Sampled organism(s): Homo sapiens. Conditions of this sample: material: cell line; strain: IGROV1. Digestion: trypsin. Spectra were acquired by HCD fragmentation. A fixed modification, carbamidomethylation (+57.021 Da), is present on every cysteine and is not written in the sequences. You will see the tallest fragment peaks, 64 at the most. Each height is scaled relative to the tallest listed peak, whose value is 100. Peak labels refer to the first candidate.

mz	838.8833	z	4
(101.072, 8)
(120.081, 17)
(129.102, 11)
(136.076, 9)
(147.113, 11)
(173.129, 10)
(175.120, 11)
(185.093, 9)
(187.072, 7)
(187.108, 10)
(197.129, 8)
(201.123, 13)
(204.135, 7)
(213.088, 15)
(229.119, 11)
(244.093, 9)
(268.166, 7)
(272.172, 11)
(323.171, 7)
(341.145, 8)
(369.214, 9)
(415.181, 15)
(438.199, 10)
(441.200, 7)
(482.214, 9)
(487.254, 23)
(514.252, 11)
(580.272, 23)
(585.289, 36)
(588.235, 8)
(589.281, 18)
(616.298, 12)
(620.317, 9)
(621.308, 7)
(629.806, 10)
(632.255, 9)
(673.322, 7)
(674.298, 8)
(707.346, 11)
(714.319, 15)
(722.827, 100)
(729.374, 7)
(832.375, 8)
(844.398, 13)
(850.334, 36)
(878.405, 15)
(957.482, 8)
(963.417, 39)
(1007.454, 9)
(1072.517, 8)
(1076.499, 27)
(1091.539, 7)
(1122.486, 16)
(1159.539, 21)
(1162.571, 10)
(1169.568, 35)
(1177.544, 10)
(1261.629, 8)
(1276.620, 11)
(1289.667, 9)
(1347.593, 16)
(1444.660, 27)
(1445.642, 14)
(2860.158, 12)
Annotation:
- 175.120: y1
- 272.172: y2
- 620.317: y5
- 707.346: y6
- 878.405: y8
- 1007.454: y9
- 1122.486: y10
- 1347.593: y12
- 674.298: y12^2
- 1444.660: y13
- 722.827: y13^2
- 588.235: b5
- 850.334: b7
- 963.417: b8
- 482.214: b8^2
- 1076.499: b9
- 1177.544: b10
- 589.281: b10^2
- 1276.620: b11
- 714.319: y13-NH3^2
- 1159.539: b10-H2O
- 580.272: b10-H2O^2
- 629.806: b11-H2O^2
- 673.322: b12-H2O^2
- 173.129: int. TV-CO
- 185.093: int. SP
- 187.072: int. EG
- 187.108: int. VS
- 201.123: int. TV
- 229.119: int. DL
- 244.093: int. NE
- 323.171: int. PPQ
- 341.145: int. NEP
- 438.199: int. NEPP
- 101.072: imm. Q
- 120.081: imm. F
Candidate sequences:
- RDNSDFDLLTVSETANEPPQDEGNSFNSPR isolated at M+1 (0.85)
- RDNSDFDLLTVSETAN[Deamidated]EPPQDEGNSFNSPR (0.05)
The extra dalton could be deamidation or an isotope peak.
Modified residues: none
Chemical formula: C139H211N41O56
Theoretical neutral mass: 3350.4923 Da
Intensity explained: 63%
Protein: Eukaryotic translation initiation factor 3 subunit D (EIF3D, O15371)
Protein positions: 281-310
Species: Homo sapiens
Residues the ladder does not order: R1-D5, F6-D7, S12-E17, P19-Q20, G23-N24, F26-S28